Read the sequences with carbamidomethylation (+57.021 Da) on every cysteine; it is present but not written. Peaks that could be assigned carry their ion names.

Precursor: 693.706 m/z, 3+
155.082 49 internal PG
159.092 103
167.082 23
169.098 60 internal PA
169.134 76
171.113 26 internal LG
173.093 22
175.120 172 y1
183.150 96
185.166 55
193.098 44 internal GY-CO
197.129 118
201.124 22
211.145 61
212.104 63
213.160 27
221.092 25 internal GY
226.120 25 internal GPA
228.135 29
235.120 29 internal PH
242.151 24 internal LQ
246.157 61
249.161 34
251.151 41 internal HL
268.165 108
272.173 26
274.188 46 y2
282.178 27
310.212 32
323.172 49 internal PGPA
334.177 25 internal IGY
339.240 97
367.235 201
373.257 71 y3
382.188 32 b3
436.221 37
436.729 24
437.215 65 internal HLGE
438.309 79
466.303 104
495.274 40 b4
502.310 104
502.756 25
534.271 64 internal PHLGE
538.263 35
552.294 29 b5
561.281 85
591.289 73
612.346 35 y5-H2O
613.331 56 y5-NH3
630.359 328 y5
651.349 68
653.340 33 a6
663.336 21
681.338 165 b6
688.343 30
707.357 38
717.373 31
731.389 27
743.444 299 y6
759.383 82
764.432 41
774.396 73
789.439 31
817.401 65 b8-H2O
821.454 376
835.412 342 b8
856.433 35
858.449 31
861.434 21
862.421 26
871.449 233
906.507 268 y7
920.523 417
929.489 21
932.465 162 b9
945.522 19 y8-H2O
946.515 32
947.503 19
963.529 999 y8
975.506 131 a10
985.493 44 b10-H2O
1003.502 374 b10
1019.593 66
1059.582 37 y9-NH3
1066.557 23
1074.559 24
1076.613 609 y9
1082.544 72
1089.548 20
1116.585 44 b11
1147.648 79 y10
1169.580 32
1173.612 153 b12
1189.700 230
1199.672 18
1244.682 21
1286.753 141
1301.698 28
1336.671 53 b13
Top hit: FPHLGEPGPAIGYLQEVVR - secure, 99%
Modified residues: none | Chemical formula: C97H147N25O26 | Monoisotopic mass: 2078.0949 Da | Share of listed intensity explained: 56% | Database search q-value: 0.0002 | Protein match: Cocaine esterase (cocE2, A0ABY3YVW6) | Observed mass: 2078.096 Da | Stretches of unproven order: F1-H3, P7-G8, Q15-E16

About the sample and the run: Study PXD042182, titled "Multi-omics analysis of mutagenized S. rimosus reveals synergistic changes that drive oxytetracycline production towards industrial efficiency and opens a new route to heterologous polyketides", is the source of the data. The sample is from Streptomyces rimosus subsp. rimosus. Experimental condition: material: cells. The proteins had been digested by trypsin. What were the spectra measured on? Q Exactive HF. The software merged each recognised isotope cluster into one peak at charge 1.